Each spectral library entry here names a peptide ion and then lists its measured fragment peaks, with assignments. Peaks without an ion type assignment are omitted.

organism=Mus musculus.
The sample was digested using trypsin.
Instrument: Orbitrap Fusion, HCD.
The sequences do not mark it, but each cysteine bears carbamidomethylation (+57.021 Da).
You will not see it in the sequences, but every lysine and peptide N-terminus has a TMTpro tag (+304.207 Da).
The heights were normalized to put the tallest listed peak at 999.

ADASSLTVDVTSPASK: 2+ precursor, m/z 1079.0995
pk 305.215 263 <tag ion>
pk 376.253 259 <b1>
pk 451.323 352 <y1>
pk 491.281 578 <b2>
pk 538.354 400 <y2>
pk 562.321 237 <b3>
pk 649.349 179 <b4>
pk 706.444 999 <y4>
pk 736.380 252 <b5>
pk 793.477 387 <y5>
pk 849.465 201 <b6>
pk 894.525 361 <y6>
pk 950.508 209 <b7>
pk 993.593 160 <y7>
pk 1108.618 243 <y8>
pk 1164.610 450 <b9>
Confidence in the match: confident, 99%

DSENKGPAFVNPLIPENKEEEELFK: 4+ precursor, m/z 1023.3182
pk 211.145 173 <internal-PL>
pk 305.215 250 <tag ion>
pk 325.188 132 <internal-NPL>
pk 420.243 291 <b1>
pk 451.322 363 <y1>
pk 591.836 234 <b5++>
pk 598.392 207 <y2>
pk 620.348 282 <b6++>
pk 704.391 493 <b8++>
pk 711.477 161 <y3>
pk 750.364 141 <b4>
pk 777.926 782 <b9++>
pk 827.460 530 <b10++>
pk 840.518 140 <y4>
pk 875.976 115 <b11-NH3++>
pk 884.483 999 <b11++>
pk 933.010 198 <b12++>
pk 969.556 86 <y5>
pk 989.552 483 <b13++>
pk 1000.549 881 <y11++>
pk 1019.066 135 <precursor-NH3++++>
pk 1019.317 265 <precursor-NH3++++ isotope>
pk 1019.564 185 <precursor-NH3++++ 2nd isotope>
pk 1046.094 100 <b14++>
pk 1057.084 167 <y12++>
pk 1162.158 202 <y14++>
Confidence in the match: confident, 99%

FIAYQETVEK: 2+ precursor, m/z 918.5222
pk 136.076 76 <imm. Y>
pk 305.215 240 <tag ion>
pk 424.290 299 <a1>
pk 451.321 739 <y1>
pk 452.285 999 <b1>
pk 537.374 150 <a2>
pk 565.369 674 <b2>
pk 580.364 363 <y2>
pk 636.406 826 <b3>
pk 679.433 169 <y3>
pk 771.476 105 <a4>
pk 780.481 266 <y4>
pk 799.471 449 <b4>
pk 909.523 259 <y5>
pk 927.528 303 <b5>
pk 1037.577 168 <y6>
pk 1056.570 315 <b6>
pk 1139.614 113 <b7-H2O>
pk 1157.621 162 <b7>
pk 1200.649 279 <y7>
pk 1256.685 138 <b8>
pk 1271.682 272 <y8>
pk 1384.766 154 <y9>
pk 1385.739 164 <b9>
Confidence in the match: confident, 99%

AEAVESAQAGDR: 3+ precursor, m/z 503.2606
pk 175.119 845 <y1>
pk 418.205 411 <y4>
pk 505.296 363 <b2>
pk 546.262 207 <y5>
pk 576.333 999 <b3>
pk 617.301 189 <y6>
pk 675.401 440 <b4>
pk 704.333 450 <y7>
pk 833.375 361 <y8>
Confidence in the match: confident, 99%